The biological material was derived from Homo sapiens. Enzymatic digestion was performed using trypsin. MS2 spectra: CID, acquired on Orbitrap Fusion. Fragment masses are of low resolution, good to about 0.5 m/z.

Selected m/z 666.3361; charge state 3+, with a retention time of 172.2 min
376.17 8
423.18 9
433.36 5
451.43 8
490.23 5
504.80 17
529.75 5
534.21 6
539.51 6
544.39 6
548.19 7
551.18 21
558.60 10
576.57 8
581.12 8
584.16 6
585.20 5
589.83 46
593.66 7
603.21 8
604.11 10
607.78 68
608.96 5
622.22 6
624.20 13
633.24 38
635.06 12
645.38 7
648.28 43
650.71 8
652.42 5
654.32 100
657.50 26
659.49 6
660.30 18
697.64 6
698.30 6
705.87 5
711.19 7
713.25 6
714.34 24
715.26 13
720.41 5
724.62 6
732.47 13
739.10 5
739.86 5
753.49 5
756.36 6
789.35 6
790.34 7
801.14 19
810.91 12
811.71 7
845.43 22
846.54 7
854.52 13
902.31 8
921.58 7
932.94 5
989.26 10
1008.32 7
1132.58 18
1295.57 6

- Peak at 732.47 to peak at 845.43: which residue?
  For a gap of 112.96, the match is leucine or isoleucine (L/I), with residue mass 113.08.

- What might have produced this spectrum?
  [TMT6plex]-ILEFLYSTSYNM[Oxidation]DR
Confidence in the match: almost certain

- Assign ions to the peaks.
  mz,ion
423.18,b5^2+
504.80,b6^2+
534.21,y4-NH3
551.18,y4
576.57,y9^2+
589.83,b8-H2O^2+
624.20,y10-H2O^2+
633.24,y10^2+
660.30,parent-H2O^3+
714.34,y5 or b4-H2O
732.47,b4
801.14,y6
845.43,b5
846.54,b5 M+1
854.52,b12^2+
902.31,y7
989.26,y8

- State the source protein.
  11-beta-hydroxysteroid dehydrogenase 1 (HSD11B1, P28845), residues 275 to 288.

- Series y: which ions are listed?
  y4, y6, y7, y8, y9 and y10.

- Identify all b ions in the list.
  b4, b5, b6 and b12.